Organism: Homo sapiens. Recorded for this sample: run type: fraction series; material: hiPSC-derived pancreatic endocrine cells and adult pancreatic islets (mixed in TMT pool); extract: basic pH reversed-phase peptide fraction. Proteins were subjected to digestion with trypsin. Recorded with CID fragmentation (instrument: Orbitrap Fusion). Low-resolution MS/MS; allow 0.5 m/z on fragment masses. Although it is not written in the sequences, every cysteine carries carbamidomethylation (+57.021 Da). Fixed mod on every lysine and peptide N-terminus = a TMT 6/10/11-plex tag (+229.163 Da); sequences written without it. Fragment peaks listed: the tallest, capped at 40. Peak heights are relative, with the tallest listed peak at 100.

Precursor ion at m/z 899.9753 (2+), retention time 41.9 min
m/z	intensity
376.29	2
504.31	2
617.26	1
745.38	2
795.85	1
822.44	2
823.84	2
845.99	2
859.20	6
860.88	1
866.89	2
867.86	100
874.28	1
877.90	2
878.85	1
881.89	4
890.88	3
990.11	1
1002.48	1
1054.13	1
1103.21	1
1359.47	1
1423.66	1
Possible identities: {"STMM[+15.9949]TQEQIQK": "toss-up, 50%", "STM[+15.9949]MTQEQIQK": "toss-up, 40%"}
Marked peaks, taking the likeliest candidate: 504.31 [y(2)], 745.38 [y(4)], 890.88 [parent-18(2+)], 1423.66 [b(10)]